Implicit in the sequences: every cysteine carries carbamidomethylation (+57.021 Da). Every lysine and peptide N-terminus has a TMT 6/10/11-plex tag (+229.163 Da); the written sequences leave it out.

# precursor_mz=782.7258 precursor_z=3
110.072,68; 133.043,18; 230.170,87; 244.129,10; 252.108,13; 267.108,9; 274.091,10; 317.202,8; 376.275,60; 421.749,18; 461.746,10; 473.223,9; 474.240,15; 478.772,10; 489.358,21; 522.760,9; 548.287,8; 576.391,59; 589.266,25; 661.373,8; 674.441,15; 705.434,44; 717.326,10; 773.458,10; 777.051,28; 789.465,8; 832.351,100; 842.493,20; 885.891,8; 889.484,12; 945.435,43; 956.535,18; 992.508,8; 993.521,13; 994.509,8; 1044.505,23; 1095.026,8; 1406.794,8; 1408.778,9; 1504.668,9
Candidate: EDDGADIVCSVNHESLK (99%)
Error: -0.8 ppm
Explained intensity: 80%
Bonds covered: 12 of 16
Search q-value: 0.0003
Neutral mass: 2345.156 Da
Annotated peaks: [(376.275, "y1"), (489.358, "y2"), (576.391, "y3"), (705.434, "y4"), (842.493, "y5"), (421.749, "y5++"), (956.535, "y6"), (478.772, "y6++"), (474.240, "b2"), (589.266, "b3"), (717.326, "b5"), (832.351, "b6"), (945.435, "b7"), (1044.505, "b8"), (1504.668, "b12"), (885.891, "b14++"), (777.051, "prec-NH3+++"), (252.108, "internal NH"), (267.108, "internal HE"), (110.072, "immonium H"), (133.043, "immonium C(cam)"), (230.170, "intact tag")]

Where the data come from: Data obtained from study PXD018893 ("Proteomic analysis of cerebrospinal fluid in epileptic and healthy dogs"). The sample under study is from Canis lupus familiaris. Sample details: material: cerebrospinal fluid. Proteins were subjected to digestion with trypsin. Instrument: Q Exactive Plus.